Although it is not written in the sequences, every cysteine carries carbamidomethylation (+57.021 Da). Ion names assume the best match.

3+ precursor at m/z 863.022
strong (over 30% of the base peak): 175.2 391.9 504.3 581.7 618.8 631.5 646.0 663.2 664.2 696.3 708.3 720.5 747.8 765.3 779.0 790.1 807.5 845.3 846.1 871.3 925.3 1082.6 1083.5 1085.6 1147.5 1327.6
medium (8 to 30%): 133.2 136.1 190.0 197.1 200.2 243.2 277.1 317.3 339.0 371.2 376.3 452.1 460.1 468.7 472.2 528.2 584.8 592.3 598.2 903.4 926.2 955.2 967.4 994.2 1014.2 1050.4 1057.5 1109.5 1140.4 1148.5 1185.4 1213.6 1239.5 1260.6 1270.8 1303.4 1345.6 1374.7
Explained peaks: 175.2 y1+, 504.3 y4+, 708.3 y6+, 871.3 y7+, 1147.5 y9+, 1260.6 y10+, 1374.7 y11+, 765.3 b6+, 925.3 b7+, 1213.6 b9+, 1327.6 b10+, 136.1 imm Y, 926.2 b7+ M+1, 1148.5 y9+ M+1
Ranking:
  RCEFTACCQNIM(ox)EYGM(ox)ETVR	firm, 99%
Mods: oxidation on M12 and oxidation on M16 | Matched intensity: 26% | Bond coverage: 9 of 19 | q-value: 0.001 | Taxon: Danio rerio

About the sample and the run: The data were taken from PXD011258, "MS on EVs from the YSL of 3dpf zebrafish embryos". Derived from Danio rerio. The study characterises extracellular vesicles (exosomes) in zebrafish using CD63-pHluorin as a marker. EVs from cultured zebrafish fibroblasts were profiled first. Then EVs from dissociated 3 dpf embryos expressing CD63-pHluorin in the yolk syncytial layer were enriched by GFP-trap and compared with a background pull-down from non-expressing control embryos. The sample: material: extracellular vesicles. The enzyme used for digestion was trypsin. Note that the data were acquired on LTQ Orbitrap with HCD fragmentation. Expect fragment mass errors of up to 0.5 m/z.